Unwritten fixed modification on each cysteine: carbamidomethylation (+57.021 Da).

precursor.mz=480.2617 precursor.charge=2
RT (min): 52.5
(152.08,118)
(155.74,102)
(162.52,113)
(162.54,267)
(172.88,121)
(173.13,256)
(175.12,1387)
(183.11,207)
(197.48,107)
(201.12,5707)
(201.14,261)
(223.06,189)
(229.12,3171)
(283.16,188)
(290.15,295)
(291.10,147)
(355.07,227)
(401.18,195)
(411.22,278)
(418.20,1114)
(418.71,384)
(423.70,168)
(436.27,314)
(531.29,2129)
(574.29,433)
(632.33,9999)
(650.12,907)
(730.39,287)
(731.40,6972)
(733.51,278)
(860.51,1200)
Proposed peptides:
#1 DLVTLQDR, very high
Modified residues: none
Precursor error: +0.5 ppm
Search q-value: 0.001
Observed mass: 958.509 Da
Identified fragments: 175.12 y1 | 290.15 y2 | 418.20 y3 | 531.29 y4 | 632.33 y5 | 731.40 y6 | 229.12 b2 | 401.18 y3-17 | 411.22 b4-18 | 201.12 a2

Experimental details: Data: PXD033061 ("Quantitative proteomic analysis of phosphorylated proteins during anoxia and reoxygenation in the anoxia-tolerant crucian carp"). Sample origin: Carassius carassius. The sample: material: brain; extract: phosphopeptides (TiO2 enrichment). Digestion: trypsin. MS/MS acquired on Q Exactive.